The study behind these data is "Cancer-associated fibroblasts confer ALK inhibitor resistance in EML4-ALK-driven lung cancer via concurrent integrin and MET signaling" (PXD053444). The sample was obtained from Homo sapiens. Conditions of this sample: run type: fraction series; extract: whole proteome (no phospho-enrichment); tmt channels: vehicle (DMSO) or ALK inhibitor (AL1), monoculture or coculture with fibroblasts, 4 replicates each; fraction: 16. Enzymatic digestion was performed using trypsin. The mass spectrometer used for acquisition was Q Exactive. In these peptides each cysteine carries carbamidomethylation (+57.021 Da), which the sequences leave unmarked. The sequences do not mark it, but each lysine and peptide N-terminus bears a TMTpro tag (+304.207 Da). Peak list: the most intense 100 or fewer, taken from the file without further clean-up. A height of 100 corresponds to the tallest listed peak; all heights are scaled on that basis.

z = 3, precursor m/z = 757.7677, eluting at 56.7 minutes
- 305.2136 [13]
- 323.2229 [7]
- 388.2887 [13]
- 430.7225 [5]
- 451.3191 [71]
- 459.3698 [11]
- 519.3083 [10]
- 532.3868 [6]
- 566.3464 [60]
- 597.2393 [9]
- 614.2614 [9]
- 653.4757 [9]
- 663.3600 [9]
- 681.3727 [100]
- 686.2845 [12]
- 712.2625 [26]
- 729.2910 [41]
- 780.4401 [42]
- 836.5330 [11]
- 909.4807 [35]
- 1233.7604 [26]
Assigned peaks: 451.32 [y1] | 566.35 [y2] | 681.37 [y3] | 780.44 [y4] | 909.48 [y5] | 836.53 [b4] | 1233.76 [b9] | 663.36 [y3-H2O] | 532.39 [a2] | 305.21 [intact tag]
Possible peptides:
1. RVLYVGGLAEEVDDK (almost certain)
PTMs: only the fixed ones; Chemical formula: C89[13C]14H169N21[15N]4O31; Monoisotopic mass: 2270.2767 Da; Cleavages seen: 7 of 14; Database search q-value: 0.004; Source protein: Peptidyl-prolyl cis-trans isomerase E (PPIE, Q9UNP9)